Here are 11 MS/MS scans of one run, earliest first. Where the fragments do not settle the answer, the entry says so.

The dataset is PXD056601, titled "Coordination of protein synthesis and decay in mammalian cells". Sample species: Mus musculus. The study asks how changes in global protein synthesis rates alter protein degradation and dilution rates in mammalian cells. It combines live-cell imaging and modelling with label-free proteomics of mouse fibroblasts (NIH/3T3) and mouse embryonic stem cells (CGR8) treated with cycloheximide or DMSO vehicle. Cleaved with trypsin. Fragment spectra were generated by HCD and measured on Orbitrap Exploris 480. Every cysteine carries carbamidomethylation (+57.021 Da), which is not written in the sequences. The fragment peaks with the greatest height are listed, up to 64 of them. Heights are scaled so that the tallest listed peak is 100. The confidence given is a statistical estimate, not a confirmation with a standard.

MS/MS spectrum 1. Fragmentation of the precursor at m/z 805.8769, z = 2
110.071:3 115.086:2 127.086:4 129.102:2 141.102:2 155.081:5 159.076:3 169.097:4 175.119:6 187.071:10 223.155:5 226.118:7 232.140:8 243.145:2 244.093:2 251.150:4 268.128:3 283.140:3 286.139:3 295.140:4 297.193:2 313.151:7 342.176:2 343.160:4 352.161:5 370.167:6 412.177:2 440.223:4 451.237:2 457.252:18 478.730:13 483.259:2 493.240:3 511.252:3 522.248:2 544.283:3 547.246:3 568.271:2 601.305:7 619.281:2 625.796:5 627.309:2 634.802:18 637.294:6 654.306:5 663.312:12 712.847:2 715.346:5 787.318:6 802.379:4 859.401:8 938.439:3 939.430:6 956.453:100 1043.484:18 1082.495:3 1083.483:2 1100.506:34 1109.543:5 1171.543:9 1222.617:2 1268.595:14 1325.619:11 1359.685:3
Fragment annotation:
m/z 175.119: y1 +R
m/z 457.252: y4 +PGQ
m/z 544.283: y5 +S
m/z 601.305: y6 +G
m/z 715.346: y7 +N
m/z 802.379: y8 +S
m/z 859.401: y9 +G
m/z 956.453: y10 +P
m/z 478.730: y10^2+
m/z 1043.484: y11 +S
m/z 522.248: y11^2+
m/z 1100.506: y12 +G
m/z 1171.543: y13 +A
m/z 1268.595: y14 +P
m/z 634.802: y14^2+
m/z 1325.619: y15 +G
m/z 663.312: y15^2+
m/z 712.847: y16^2+ +V
m/z 187.071: b2 +GE
m/z 286.139: b3 +V
m/z 343.160: b4 +G
m/z 511.252: b6 +PA
m/z 568.271: b7 +G
m/z 440.223: y4-17
m/z 938.439: y10-18
m/z 939.430: y10-17
m/z 1082.495: y12-18
m/z 1083.483: y12-17
m/z 625.796: y14-18^2+
m/z 654.306: y15-18^2+
m/z 268.128: b3-18
m/z 493.240: b6-18
m/z 637.294: b8-18
m/z 159.076: a2
m/z 483.259: a6
m/z 127.086: internal-GP-28
m/z 141.102: internal-PA-28
m/z 155.081: internal-GP
m/z 169.097: internal-PA
m/z 226.118: internal-GPA
m/z 283.140: internal-PGQ
m/z 313.151: internal-PAGS
Top hit: GEVGPAGSPGSNGSPGQR (99%)
PTMs: none
Intensity explained: 84%
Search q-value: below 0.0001
Organism: Mus musculus
Residues whose order the peaks leave open: G1-E2, P15-Q17

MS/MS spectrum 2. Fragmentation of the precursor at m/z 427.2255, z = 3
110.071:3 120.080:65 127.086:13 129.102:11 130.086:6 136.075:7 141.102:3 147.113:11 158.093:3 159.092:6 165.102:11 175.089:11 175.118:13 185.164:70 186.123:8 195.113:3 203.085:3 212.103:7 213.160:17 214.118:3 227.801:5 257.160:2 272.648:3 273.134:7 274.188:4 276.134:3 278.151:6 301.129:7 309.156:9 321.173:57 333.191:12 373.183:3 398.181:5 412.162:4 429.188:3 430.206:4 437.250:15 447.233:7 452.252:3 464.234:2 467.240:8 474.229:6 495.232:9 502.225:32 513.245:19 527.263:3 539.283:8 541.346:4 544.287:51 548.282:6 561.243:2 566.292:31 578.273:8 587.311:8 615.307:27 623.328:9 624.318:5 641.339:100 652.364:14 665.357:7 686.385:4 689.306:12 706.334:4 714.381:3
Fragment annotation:
m/z 175.118: y1 +R
m/z 274.188: y2 +V
m/z 437.250: y3 +Y
m/z 566.292: y4 +E
m/z 665.357: y5 +V
m/z 333.191: y5^2+
m/z 373.183: b3 +TRD
m/z 502.225: b4 +E
m/z 615.307: b5 +L
m/z 714.381: b6 +V
m/z 158.093: y1-17
m/z 257.160: y2-17
m/z 548.282: y4-18
m/z 495.232: b8-17^2+
m/z 474.229: a4
m/z 587.311: a5
m/z 686.385: a6
m/z 136.075: immonium Y
Top hit: TRDELVEYVR (99%)
PTMs: none
Intensity explained: 23%
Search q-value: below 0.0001
Organism: Mus musculus
Residues whose order the peaks leave open: T1-D3

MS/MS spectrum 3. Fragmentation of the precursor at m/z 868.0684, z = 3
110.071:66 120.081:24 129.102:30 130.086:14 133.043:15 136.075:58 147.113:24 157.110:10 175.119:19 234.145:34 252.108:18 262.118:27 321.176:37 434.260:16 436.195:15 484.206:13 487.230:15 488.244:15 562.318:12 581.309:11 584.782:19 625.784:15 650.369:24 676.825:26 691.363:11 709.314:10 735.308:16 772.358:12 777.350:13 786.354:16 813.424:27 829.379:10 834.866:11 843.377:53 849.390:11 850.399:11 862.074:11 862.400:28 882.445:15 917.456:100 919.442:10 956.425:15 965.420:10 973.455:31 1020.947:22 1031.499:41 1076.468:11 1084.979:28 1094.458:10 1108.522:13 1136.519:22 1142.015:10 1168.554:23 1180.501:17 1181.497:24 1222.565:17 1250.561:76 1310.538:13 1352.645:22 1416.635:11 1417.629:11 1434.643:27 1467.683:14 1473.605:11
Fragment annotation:
m/z 147.113: y1 +K
m/z 234.145: y2 +S
m/z 321.176: y3 +S
m/z 434.260: y4 +L
m/z 562.318: y5 +Q
m/z 691.363: y6 +E
m/z 917.456: y8 +PE
m/z 1031.499: y9 +N
m/z 1168.554: y10 +H
m/z 584.782: y10^2+
m/z 1352.645: y12 +PS
m/z 676.825: y12^2+
m/z 813.424: b7
m/z 973.455: b8 +C
m/z 487.230: b8^2+
m/z 1136.519: b9 +Y
m/z 1250.561: b10 +N
m/z 625.784: b10^2+
m/z 1434.643: b12 +PS
m/z 786.354: b13^2+ +H
m/z 843.377: b14^2+ +N
m/z 956.425: b16^2+ +PE
m/z 1020.947: b17^2+ +E
m/z 1084.979: b18^2+ +Q
m/z 129.102: y1-18
m/z 130.086: y1-17
m/z 1416.635: b12-18
m/z 1417.629: b12-17
m/z 709.314: b12-17^2+
m/z 777.350: b13-18^2+
m/z 834.866: b14-17^2+
m/z 1076.468: b18-17^2+
m/z 1108.522: a9
m/z 1222.565: a10
m/z 862.074: prec-18^3+
m/z 862.400: prec-17^3+
m/z 252.108: internal-HN
m/z 436.195: internal-NPSH
m/z 484.206: internal-PEEQ
m/z 110.071: immonium H
m/z 133.043: immonium C(cam)
m/z 136.075: immonium Y
Top hit: RPPGLEYCYNPSHNPEEQLSSK (99%)
PTMs: only the fixed ones
Intensity explained: 77%
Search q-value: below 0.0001
Organism: Mus musculus
Residues whose order the peaks leave open: R1-Y7, P11-S12, P15-E16

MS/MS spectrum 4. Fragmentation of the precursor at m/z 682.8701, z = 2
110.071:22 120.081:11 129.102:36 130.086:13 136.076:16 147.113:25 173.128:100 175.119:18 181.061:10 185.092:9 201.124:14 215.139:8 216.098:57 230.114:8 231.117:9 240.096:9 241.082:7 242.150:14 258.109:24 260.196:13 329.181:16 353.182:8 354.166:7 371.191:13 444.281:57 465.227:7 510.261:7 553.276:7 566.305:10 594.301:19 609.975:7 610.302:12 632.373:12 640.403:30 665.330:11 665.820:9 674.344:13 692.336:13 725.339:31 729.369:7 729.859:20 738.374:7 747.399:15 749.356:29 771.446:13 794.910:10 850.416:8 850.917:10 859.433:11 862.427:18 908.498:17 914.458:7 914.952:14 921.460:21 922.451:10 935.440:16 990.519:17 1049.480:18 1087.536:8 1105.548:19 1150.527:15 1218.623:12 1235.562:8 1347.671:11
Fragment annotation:
m/z 147.113: y1 +K
m/z 260.196: y2 +I
m/z 444.281: y4 +PS
m/z 640.403: y6 +PV
m/z 771.446: y7 +M
m/z 908.498: y8 +H
m/z 216.098: b2 +SQ
m/z 329.181: b3 +L
m/z 594.301: b5 +QH
m/z 725.339: b6 +M
m/z 921.460: b8 +PV
m/z 1105.548: b10 +PS
m/z 553.276: b10^2+
m/z 1218.623: b11 +I
m/z 129.102: y1-18
m/z 130.086: y1-17
m/z 354.166: b6-18^2+
m/z 1087.536: b10-18
m/z 566.305: a5
m/z 465.227: internal-HMPV
m/z 110.071: immonium H
Top hit: SQLQHMPVPSIK (99%)
PTMs: none
Intensity explained: 42%
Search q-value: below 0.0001
Organism: Mus musculus
Residues whose order the peaks leave open: S1-Q2, P7-V8, P9-S10
Further peaks fit a co-eluting peptide: SIQEIQELDKDDESLRK (3+, m/z 682.68): b2 201.124, y5 632.373, y6 747.399, y7 862.427, y8 990.519, y11 1347.671

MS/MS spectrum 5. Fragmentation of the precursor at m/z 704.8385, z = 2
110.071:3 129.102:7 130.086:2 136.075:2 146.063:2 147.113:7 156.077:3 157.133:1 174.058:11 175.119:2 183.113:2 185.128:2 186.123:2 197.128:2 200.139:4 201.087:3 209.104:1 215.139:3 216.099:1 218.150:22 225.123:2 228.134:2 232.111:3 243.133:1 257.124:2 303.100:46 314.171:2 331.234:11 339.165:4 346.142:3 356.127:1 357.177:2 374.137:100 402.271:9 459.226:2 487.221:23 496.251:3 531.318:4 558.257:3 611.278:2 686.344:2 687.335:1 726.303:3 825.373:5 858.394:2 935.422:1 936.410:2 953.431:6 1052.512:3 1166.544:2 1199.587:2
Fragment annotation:
m/z 175.119: y1 +R
m/z 496.251: y4 +SYA
m/z 611.278: y5 +D
m/z 726.303: y6 +D
m/z 825.373: y7 +V
m/z 953.431: y8 +Q
m/z 1166.544: y10 +NV
m/z 243.133: b2 +EL
m/z 357.177: b3 +N
m/z 935.422: y8-18
m/z 936.410: y8-17
m/z 225.123: b2-18
m/z 339.165: b3-18
m/z 215.139: a2
m/z 136.075: immonium Y
Top hit: ELNVQVDDSYAR (90%)
PTMs: none
Intensity explained: 12%
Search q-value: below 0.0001
Organism: Mus musculus
Residues whose order the peaks leave open: E1-L2, S9-A11

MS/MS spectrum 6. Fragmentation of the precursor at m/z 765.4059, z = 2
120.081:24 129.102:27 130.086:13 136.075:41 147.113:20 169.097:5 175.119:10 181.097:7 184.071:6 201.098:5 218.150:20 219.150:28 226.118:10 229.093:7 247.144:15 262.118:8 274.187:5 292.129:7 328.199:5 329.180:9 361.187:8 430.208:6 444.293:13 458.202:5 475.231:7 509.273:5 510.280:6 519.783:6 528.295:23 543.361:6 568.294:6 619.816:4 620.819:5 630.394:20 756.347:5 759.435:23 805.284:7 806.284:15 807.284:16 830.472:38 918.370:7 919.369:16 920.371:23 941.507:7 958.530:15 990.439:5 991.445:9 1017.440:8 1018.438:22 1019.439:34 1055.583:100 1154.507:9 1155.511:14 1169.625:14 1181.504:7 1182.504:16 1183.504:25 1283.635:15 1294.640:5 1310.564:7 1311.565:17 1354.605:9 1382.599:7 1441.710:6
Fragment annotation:
m/z 175.119: y1 +R
m/z 274.187: y2 +V
m/z 444.293: y4 +GI
m/z 543.361: y5 +V
m/z 630.394: y6 +S
m/z 759.435: y7 +E
m/z 830.472: y8 +A
m/z 958.530: y9 +Q
m/z 1055.583: y10 +P
m/z 528.295: y10^2+
m/z 1169.625: y11 +N
m/z 247.144: b2 +VF
m/z 361.187: b3 +N
m/z 475.231: b4 +N
m/z 941.507: y9-17
m/z 519.783: y10-17^2+
m/z 458.202: b4-17
m/z 219.150: a2
m/z 201.098: internal-NN-28
m/z 226.118: internal-PQ
m/z 229.093: internal-NN
m/z 262.118: internal-FN
m/z 120.081: immonium F
Top hit: VFNNPQAESVGIVR (99%)
PTMs: none
Intensity explained: 44%
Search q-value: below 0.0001
Organism: Mus musculus
Residues whose order the peaks leave open: V1-F2, G11-I12

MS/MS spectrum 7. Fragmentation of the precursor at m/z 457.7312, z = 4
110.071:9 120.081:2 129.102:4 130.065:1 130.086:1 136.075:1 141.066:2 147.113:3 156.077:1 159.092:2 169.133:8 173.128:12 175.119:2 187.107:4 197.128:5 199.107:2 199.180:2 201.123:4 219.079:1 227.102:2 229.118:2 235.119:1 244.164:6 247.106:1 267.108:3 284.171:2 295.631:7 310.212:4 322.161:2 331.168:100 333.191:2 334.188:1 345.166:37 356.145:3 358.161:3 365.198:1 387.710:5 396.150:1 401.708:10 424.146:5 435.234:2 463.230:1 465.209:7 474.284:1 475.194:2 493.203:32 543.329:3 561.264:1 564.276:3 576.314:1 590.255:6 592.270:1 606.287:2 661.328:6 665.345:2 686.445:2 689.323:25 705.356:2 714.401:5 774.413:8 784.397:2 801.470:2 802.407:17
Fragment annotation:
m/z 147.113: y1 +K
m/z 284.171: y2 +H
m/z 561.264: b15^3+
m/z 129.102: y1-18
m/z 130.086: y1-17
m/z 110.071: immonium H
m/z 159.092: immonium W
Top hit: ADVDMVDKNGWSLLHK (60%)

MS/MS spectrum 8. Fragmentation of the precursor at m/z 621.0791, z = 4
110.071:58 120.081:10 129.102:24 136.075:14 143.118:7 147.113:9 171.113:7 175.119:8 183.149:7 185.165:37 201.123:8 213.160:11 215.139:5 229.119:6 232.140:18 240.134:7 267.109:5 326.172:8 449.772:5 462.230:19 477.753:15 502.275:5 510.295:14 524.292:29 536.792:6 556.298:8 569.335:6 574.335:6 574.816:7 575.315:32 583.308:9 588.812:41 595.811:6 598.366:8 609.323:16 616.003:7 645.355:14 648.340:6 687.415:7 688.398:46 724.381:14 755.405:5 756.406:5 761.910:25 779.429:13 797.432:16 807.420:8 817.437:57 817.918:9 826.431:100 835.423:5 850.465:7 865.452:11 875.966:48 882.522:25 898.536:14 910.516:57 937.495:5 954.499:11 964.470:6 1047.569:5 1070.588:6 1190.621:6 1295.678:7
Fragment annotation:
m/z 147.113: y1 +K
m/z 609.323: y5
m/z 779.429: y7 +GL
m/z 850.465: y8 +A
m/z 937.495: y9 +S
m/z 583.308: b5
m/z 724.381: b13^2+
m/z 129.102: y1-18
m/z 240.134: b2-18
m/z 807.420: b15-18^2+
m/z 136.075: immonium Y
Top hit: KEPLDPSQRPLGEPSAGLGEYLK (90%)
PTMs: none
Intensity explained: 12%
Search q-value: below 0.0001
Residues whose order the peaks leave open: K1-D5, P6-E13, G17-L18, G19-L22

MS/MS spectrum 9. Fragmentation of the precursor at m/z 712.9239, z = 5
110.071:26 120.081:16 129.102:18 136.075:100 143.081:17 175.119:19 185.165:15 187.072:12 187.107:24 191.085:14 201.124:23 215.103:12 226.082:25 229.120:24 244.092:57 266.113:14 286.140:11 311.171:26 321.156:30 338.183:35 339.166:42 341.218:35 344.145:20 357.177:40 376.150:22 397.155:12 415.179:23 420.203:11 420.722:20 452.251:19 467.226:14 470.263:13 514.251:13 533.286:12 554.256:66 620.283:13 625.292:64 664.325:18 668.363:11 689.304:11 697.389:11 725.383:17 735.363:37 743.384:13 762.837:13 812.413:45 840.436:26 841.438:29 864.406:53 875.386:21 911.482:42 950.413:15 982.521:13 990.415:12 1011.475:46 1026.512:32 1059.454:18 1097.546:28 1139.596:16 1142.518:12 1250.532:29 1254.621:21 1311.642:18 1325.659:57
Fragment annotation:
m/z 175.119: y1 +R
m/z 338.183: y2 +Y
m/z 467.226: y3 +E
m/z 554.256: y4 +S
m/z 625.292: y5 +A
m/z 875.386: y7 +YS
m/z 990.415: y8 +D
m/z 1250.532: y10 +PY
m/z 244.092: b2 +EN
m/z 357.177: b3 +I
m/z 470.263: b4 +L
m/z 321.156: y2-17
m/z 226.082: b2-18
m/z 339.166: b3-18
m/z 452.251: b4-18
m/z 286.140: internal-VGE
m/z 341.218: internal-NIL
m/z 376.150: internal-PYD
m/z 110.071: immonium H
m/z 120.081: immonium F
m/z 136.075: immonium Y
Top hit: ENILVSMGAVGEGFHNYHHAFPYDYSASEYR (90%)
PTMs: none
Intensity explained: 43%
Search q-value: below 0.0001
Organism: Mus musculus
Residues whose order the peaks leave open: E1-N2, V5-F21, P22-Y23, Y25-S26

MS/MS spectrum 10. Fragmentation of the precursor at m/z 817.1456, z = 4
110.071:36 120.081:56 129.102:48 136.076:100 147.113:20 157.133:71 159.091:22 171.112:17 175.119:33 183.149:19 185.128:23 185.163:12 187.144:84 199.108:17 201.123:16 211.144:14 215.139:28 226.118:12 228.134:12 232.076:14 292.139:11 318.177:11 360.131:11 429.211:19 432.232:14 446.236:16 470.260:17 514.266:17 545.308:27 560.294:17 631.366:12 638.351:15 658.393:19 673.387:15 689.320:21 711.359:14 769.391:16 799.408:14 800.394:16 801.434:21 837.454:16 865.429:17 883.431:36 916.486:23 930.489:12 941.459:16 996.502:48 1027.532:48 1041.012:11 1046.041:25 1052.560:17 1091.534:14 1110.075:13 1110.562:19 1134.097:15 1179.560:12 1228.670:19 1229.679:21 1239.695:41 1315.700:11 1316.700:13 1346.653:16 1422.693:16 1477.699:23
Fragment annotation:
m/z 175.119: y1 +R
m/z 432.232: y3 +AW
m/z 560.294: y4 +Q
m/z 801.434: y6 +QL
m/z 1027.532: y8 +PE
m/z 514.266: y8^2+
m/z 1346.653: y11 +SMT
m/z 1477.699: y12 +M
m/z 941.459: y16^2+
m/z 199.108: b2 +TP
m/z 470.260: b5 +IGT
m/z 638.351: b7 +PA
m/z 769.391: b8 +M
m/z 883.431: b9 +N
m/z 1110.562: y9-18
m/z 865.429: b9-18
m/z 171.112: a2
m/z 292.139: internal-PGH
m/z 110.071: immonium H
m/z 159.091: immonium W
Top hit: TPIGTPAMNMATPTPGHIMSMTPEQLQAWR (99%)
PTMs: none
Intensity explained: 29%
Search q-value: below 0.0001
Organism: Mus musculus
Residues whose order the peaks leave open: T1-P2, I3-T5, P6-A7, M10-T14, P15-I18, S20-T22, P23-E24, Q25-L26, A28-W29

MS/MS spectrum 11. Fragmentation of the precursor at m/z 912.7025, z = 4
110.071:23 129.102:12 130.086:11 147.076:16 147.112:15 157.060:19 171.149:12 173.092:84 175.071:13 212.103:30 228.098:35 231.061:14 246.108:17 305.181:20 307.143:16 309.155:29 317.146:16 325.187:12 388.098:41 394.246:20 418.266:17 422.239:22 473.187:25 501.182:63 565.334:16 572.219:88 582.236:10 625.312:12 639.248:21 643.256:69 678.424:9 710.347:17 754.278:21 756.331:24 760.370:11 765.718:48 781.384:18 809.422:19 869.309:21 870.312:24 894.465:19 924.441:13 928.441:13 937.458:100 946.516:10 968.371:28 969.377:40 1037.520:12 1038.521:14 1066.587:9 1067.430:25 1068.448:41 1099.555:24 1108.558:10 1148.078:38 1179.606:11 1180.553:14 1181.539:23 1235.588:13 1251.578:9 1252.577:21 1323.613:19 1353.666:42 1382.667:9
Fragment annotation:
m/z 147.112: y1 +K
m/z 305.181: y3 +GT
m/z 418.266: y4 +L
m/z 565.334: y5 +F
m/z 678.424: y6 +L
m/z 946.516: y8 +HM
m/z 1235.588: y10 +CE
m/z 1382.667: y11 +F
m/z 760.370: y12^2+ +H
m/z 937.458: y16^2+
m/z 625.312: y16^3+
m/z 1099.555: y19^2+ +PNI
m/z 1148.078: y20^2+ +P
m/z 765.718: y20^3+
m/z 175.071: b2 +SS
m/z 246.108: b3 +A
m/z 317.146: b4 +A
m/z 781.384: b8
m/z 894.465: b9 +I
m/z 1038.521: b11 +GS
m/z 1353.666: b14 +LSD
m/z 129.102: y1-18
m/z 130.086: y1-17
m/z 157.060: b2-18
m/z 228.098: b3-18
m/z 147.076: a2
m/z 309.155: internal-PPN
m/z 325.187: internal-PNI
m/z 422.239: internal-PPNI
m/z 110.071: immonium H
Top hit: SSAALDVHIGSLSDPPNIPGLSHFCEHMLFLGTK (99%)
PTMs: only the fixed ones
Intensity explained: 42%
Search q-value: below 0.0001
Organism: Mus musculus
Residues whose order the peaks leave open: L5-H8, G10-S11, L12-D14, P16-I18, P19-S22, C25-E26, H27-M28, G32-T33